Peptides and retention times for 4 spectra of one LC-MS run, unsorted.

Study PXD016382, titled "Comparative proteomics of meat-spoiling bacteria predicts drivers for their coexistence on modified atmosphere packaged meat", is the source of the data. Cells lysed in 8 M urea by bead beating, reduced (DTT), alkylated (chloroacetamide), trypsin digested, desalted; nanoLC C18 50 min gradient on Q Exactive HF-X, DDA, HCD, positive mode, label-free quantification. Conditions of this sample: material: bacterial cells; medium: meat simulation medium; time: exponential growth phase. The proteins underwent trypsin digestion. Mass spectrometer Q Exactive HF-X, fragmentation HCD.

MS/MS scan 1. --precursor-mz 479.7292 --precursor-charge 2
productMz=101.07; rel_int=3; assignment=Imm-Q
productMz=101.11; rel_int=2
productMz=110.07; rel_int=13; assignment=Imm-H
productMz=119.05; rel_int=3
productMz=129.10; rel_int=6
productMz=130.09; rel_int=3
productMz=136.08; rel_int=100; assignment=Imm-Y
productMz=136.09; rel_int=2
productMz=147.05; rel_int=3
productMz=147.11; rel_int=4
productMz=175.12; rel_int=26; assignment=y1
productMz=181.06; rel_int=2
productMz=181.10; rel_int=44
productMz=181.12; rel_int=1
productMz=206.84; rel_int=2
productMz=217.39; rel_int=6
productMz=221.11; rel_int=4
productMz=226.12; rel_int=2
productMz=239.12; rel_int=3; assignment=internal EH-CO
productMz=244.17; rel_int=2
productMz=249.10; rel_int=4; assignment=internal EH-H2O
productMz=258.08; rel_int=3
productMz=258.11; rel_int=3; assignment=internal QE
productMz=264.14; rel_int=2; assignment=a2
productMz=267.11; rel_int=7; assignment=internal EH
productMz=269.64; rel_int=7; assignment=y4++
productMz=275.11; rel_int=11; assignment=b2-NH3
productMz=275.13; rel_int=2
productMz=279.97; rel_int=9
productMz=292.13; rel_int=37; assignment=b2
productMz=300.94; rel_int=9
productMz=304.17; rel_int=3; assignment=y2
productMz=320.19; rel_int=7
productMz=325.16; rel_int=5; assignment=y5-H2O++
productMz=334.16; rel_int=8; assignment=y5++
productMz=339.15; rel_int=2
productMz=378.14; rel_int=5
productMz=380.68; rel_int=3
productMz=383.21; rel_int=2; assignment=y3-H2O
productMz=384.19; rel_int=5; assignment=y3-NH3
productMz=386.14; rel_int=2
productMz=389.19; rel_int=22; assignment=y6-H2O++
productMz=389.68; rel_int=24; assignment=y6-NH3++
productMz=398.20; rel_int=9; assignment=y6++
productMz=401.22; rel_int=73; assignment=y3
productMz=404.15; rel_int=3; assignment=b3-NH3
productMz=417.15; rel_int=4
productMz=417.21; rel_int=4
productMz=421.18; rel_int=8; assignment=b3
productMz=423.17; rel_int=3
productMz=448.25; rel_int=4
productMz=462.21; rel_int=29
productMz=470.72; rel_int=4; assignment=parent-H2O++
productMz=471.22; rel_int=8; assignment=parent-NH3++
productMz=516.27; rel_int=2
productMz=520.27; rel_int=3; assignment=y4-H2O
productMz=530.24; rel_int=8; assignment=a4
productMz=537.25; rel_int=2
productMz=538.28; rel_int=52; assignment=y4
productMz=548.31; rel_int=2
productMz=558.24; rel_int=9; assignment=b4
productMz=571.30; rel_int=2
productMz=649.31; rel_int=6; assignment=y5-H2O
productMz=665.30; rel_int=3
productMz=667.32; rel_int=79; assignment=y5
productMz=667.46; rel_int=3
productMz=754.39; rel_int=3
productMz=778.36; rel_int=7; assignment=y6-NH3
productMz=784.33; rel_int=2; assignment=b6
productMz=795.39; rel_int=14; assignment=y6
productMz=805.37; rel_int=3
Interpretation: YQEHPER
Probability correct: 99%
Other possibilities: nothing close
Retention time: 25.4 min

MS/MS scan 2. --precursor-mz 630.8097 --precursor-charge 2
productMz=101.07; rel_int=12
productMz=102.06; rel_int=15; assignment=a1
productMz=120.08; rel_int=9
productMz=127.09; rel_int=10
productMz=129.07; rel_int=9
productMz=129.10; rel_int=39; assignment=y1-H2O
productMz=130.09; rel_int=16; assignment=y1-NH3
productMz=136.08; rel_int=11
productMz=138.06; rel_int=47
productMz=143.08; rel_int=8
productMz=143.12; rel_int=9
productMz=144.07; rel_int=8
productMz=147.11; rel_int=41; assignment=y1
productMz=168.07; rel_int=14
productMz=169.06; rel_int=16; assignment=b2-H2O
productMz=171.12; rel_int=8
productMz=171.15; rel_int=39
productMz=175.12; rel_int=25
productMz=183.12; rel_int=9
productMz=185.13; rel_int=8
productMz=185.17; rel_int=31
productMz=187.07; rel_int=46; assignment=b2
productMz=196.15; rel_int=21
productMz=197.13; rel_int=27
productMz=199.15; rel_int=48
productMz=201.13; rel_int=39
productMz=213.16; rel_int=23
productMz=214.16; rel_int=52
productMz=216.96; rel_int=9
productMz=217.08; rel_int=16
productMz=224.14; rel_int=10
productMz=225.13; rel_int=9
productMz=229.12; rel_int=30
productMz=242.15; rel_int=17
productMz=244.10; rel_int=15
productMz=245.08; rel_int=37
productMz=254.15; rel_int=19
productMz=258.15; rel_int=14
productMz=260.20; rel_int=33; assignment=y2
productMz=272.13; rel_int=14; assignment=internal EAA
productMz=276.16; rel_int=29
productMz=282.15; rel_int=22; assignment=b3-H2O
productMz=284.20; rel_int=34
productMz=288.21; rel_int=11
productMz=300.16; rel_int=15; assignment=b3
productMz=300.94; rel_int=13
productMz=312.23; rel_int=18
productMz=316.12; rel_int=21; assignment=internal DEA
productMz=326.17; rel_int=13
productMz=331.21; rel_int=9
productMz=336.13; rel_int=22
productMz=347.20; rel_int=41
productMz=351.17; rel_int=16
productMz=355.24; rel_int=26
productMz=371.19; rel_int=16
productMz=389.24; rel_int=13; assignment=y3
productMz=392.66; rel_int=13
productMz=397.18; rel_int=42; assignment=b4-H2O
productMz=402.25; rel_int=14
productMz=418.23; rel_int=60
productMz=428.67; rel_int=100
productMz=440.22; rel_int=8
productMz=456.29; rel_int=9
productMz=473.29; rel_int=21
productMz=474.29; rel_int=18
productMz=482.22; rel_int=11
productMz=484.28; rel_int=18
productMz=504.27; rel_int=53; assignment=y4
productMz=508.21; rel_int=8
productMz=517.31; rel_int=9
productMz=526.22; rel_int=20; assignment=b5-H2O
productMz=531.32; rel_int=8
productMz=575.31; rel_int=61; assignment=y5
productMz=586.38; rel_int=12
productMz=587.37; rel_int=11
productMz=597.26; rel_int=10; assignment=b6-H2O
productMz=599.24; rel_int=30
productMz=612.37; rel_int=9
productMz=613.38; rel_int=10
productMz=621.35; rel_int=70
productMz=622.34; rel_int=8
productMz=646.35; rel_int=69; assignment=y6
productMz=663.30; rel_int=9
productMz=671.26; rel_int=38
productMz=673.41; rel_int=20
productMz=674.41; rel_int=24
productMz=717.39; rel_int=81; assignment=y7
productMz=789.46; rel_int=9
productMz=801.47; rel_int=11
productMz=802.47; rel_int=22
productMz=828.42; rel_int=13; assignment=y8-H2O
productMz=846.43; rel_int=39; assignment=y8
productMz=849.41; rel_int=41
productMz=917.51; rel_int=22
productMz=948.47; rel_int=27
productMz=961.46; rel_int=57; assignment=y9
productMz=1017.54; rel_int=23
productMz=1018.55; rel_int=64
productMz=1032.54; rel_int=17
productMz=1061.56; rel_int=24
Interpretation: EGLDEAAAN(deam)ELK
Probability correct: 99%
Other possibilities: nothing close
Retention time: 38.8 min

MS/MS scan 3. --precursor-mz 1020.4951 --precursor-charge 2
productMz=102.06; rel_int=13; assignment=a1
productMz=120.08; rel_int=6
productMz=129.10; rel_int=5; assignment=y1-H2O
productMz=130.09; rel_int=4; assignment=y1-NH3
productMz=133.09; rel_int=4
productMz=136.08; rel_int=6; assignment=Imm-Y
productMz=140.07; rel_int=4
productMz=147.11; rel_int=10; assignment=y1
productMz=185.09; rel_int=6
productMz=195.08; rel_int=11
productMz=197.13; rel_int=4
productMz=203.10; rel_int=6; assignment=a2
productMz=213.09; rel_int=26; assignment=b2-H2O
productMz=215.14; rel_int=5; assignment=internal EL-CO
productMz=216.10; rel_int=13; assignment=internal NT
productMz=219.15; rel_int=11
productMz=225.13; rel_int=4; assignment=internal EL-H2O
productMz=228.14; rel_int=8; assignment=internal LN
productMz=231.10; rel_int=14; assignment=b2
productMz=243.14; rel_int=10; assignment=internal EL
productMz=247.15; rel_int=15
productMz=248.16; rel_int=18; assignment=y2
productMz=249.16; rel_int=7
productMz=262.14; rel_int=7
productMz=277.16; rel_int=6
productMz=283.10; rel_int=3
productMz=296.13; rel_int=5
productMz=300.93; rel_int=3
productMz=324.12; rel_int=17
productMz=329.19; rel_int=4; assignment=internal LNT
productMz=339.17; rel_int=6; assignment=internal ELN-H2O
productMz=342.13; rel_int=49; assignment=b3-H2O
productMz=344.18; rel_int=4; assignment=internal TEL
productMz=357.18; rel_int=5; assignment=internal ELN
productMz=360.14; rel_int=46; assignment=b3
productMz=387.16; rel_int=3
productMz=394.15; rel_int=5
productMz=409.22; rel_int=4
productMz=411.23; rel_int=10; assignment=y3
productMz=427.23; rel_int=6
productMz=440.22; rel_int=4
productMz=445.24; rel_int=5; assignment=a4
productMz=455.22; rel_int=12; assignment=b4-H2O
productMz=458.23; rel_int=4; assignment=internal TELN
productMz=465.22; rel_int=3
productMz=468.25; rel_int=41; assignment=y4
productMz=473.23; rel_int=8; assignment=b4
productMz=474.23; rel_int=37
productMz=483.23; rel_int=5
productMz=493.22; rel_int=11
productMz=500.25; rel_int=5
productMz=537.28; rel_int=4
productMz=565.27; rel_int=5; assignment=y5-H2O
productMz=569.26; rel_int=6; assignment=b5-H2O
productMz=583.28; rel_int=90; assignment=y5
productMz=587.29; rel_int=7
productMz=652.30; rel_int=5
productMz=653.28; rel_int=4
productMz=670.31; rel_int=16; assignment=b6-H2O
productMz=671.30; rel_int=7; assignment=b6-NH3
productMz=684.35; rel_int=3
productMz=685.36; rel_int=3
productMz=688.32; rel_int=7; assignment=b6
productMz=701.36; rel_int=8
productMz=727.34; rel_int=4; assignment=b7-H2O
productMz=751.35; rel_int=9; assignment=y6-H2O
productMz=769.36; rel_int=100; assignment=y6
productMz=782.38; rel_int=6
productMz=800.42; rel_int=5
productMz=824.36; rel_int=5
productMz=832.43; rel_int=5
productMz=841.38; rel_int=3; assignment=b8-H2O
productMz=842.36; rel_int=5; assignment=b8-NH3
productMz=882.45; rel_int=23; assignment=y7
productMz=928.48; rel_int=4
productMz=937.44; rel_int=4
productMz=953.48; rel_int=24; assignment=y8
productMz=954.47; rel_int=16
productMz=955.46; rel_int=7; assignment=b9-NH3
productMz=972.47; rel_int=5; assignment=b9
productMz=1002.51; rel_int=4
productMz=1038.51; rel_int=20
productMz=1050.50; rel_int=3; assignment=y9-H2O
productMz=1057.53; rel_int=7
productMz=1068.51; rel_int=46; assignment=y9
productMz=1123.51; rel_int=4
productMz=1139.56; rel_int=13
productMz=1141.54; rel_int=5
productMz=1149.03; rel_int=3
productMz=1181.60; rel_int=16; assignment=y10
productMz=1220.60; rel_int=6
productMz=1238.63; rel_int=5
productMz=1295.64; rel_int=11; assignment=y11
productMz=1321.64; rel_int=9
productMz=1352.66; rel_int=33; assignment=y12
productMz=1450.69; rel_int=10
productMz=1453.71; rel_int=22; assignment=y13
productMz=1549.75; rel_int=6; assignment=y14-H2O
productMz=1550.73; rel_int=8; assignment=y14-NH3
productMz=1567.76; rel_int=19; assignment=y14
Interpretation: ETELNTGNIDAIWN(deam)GYTK
Probability correct: 99%
Other possibilities: nothing close
Retention time: 53.6 min

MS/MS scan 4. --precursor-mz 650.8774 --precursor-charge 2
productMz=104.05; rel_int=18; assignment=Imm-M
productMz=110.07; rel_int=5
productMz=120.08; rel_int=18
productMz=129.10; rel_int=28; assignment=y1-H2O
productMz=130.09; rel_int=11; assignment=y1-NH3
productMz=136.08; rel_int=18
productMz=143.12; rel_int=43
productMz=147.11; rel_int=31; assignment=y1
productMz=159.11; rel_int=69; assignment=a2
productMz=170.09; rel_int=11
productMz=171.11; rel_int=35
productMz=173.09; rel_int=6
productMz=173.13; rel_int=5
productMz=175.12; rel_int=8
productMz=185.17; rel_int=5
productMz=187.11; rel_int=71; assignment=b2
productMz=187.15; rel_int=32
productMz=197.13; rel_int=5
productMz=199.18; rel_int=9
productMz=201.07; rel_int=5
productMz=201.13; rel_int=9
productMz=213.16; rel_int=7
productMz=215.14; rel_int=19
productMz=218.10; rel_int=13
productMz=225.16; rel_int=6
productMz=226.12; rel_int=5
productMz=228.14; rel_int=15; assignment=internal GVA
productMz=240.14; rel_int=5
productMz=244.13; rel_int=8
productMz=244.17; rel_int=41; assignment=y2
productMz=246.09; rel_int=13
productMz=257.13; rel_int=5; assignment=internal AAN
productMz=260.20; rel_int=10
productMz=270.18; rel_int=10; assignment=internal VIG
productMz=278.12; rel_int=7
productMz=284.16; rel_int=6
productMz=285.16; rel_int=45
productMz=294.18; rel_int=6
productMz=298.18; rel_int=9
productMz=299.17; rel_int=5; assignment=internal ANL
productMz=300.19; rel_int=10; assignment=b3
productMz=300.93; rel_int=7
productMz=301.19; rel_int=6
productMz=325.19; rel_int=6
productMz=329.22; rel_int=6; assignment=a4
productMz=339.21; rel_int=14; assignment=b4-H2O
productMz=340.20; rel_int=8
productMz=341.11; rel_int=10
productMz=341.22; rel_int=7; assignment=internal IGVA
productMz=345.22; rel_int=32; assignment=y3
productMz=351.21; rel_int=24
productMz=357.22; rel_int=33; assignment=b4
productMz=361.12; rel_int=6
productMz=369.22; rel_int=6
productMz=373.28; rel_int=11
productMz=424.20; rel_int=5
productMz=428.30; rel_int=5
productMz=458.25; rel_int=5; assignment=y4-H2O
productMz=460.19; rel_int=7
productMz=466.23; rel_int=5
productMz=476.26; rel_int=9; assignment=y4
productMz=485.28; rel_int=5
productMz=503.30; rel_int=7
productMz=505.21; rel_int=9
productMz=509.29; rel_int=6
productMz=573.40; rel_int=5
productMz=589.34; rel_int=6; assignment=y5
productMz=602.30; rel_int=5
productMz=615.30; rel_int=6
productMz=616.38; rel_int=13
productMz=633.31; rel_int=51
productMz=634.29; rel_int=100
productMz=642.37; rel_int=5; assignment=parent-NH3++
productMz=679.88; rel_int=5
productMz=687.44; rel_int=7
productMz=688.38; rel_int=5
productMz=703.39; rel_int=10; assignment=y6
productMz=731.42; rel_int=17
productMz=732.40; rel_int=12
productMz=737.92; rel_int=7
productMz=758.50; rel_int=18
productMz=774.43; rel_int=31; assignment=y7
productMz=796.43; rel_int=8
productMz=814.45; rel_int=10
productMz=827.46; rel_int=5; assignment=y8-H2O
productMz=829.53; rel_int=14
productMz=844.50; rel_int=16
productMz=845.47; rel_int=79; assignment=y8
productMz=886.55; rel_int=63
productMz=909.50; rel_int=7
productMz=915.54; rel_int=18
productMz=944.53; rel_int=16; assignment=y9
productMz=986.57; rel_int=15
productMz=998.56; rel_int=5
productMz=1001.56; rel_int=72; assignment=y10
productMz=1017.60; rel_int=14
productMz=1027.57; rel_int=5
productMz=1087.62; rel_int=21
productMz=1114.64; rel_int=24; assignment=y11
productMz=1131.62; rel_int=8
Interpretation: SVIGVAANLMTPK
Probability correct: 99%
Other possibilities: nothing close
Retention time: 55.2 min